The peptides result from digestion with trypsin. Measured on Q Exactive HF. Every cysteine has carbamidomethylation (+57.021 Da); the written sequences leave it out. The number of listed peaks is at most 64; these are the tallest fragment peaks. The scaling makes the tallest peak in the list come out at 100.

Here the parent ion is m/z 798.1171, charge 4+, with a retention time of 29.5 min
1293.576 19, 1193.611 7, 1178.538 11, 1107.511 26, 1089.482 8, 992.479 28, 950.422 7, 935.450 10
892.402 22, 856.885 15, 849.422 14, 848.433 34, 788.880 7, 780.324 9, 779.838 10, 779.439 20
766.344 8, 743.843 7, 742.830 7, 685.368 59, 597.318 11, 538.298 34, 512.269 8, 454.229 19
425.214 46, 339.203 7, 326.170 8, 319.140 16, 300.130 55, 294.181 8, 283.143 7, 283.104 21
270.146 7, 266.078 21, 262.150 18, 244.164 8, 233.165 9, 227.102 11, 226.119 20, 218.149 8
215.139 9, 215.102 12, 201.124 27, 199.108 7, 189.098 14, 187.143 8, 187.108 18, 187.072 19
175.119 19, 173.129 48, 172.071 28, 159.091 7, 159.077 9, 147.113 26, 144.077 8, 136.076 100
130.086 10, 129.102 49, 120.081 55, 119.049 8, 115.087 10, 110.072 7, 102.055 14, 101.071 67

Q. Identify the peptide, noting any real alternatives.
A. NGQPESEDKYHTTAPQLDADGSYFLYSR
Conf.: secure

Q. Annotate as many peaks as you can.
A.
- 175.119: y1
- 262.150: y2
- 425.214: y3
- 538.298: y4
- 685.368: y5
- 848.433: y6
- 935.450: y7
- 992.479: y8
- 1107.511: y9
- 1178.538: y10
- 1293.576: y11
- 172.071: b2
- 300.130: b3
- 779.838: b14^2
- 892.402: b16^2
- 1089.482: y9-H2O
- 283.104: b3-NH3
- 144.077: a2
- 159.077: DA-CO internal
- 187.072: DA internal
- 199.108: PE-CO internal
- 226.119: QP internal
- 227.102: PE internal
- 270.146: TAP internal
- 339.203: PQL internal
- 454.229: PQLD internal
- 101.071: Q immonium
- 102.055: E immonium
- 110.072: H immonium
- 120.081: F immonium
- 136.076: Y immonium